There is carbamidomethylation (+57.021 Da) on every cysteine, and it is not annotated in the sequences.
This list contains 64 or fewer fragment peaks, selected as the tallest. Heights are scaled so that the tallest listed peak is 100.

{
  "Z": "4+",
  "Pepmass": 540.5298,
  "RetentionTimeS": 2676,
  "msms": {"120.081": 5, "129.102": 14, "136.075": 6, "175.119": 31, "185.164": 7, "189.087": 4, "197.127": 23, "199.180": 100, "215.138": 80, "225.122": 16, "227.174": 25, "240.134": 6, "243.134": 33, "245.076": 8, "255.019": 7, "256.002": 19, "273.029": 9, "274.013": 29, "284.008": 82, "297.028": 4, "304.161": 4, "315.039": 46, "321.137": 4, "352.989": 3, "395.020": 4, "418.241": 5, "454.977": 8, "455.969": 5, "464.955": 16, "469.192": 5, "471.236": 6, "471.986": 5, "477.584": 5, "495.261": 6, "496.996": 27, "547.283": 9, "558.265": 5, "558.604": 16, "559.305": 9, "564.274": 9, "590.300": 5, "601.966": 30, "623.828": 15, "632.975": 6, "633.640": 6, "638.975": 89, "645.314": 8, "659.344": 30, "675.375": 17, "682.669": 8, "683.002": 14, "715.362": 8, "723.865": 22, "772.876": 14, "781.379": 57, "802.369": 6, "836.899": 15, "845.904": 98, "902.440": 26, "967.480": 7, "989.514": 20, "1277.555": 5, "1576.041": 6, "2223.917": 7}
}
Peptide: IIEIEDEAEKWQKEKDR 0.99
Elemental formula: C94H151N25O33; Calculated mass: 2158.0906 Da; Precursor mass error: -0.2 ppm; Intensity explained: 58%; Backbone bonds with an ion: 14 of 16; Source protein: Tripartite motif-containing protein 29 (TRIM29, Q14134); Position in protein: 282-298; Taxon: Homo sapiens; Order not shown by the fragments: W11-Q12, K15-D16
Marked peaks: {"175.12": "y1", "418.24": "y3", "547.28": "y4", "675.38": "y5", "989.51": "y7", "495.26": "y7^2", "559.31": "y8^2", "623.83": "y9^2", "659.34": "y10^2", "723.87": "y11^2", "781.38": "y12^2", "845.90": "y13^2", "564.27": "y13^3", "902.44": "y14^2", "601.97": "y14^3", "682.67": "y16^3", "227.17": "b2", "715.36": "y11-NH3^2", "772.88": "y12-NH3^2", "836.90": "y13-H2O^2", "199.18": "a2", "215.14": "internal IE-CO", "225.12": "internal IE-H2O", "243.13": "internal IE", "245.08": "internal ED", "683.00": "y16^3 13C"}

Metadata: The material is from Homo sapiens. For digestion, trypsin was used. Fragment ions were generated by HCD.